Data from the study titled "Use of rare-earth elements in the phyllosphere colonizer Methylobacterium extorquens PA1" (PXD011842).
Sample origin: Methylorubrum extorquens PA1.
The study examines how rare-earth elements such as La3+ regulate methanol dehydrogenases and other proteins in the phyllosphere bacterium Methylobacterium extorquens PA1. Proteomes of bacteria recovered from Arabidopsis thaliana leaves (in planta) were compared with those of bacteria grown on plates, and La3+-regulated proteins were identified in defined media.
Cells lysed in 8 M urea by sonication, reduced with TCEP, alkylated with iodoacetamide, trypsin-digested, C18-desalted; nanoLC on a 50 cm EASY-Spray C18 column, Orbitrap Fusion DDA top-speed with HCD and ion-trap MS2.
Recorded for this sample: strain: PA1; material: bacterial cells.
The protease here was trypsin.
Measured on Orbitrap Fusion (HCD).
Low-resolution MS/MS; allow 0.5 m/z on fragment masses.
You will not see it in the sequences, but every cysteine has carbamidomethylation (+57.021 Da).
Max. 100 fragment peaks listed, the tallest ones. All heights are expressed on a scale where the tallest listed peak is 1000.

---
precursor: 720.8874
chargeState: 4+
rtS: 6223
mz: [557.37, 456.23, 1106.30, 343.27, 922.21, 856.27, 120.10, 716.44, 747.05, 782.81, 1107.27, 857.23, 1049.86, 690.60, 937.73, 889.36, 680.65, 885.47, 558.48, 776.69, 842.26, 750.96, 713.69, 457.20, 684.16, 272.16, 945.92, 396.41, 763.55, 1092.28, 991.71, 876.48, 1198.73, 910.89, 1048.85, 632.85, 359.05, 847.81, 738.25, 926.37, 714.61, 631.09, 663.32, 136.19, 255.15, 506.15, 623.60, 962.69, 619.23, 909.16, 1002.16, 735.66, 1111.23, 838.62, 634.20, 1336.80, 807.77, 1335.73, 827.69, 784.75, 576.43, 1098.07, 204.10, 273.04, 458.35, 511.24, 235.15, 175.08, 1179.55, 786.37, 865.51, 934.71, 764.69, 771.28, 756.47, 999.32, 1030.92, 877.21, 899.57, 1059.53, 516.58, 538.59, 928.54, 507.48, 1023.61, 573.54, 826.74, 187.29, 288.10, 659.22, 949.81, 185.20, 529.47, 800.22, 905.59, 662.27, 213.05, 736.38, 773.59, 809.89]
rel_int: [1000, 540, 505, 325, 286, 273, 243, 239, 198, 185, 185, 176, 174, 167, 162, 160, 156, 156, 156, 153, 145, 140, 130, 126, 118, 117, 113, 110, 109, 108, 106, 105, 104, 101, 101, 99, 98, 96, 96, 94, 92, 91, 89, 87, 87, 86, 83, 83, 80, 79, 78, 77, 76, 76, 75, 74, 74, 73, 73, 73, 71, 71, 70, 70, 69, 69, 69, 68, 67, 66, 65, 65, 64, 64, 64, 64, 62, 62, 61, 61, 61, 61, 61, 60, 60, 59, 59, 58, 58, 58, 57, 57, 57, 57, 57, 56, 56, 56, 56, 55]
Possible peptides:
1) VGMVFQHFELFPHLSVLDNLTLAPR 99%
Mods: none | Error: +1.7 ppm | Backbone bonds with an ion: 12 of 24 | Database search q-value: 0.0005 | Precursor neutral mass: 2879.520 Da
Fragment assignments:
- 120.10: imm F
- 175.08: y1
- 255.15: y2-17
- 272.16: y2
- 288.10: b3
- 343.27: y3
- 456.23: y4
- 457.20: y4 iso1
- 557.37: y5
- 558.48: y5 iso1
- 662.27: b6
- 773.59: y14^2
- 842.26: b14^2
- 876.48: b15-18^2
- 885.47: b15^2
- 899.57: y8
- 928.54: b8-18
- 991.71: b17^2
- 1106.30: b19^2
- 1198.73: y11
- 1335.73: b11
- 1336.80: b11 iso1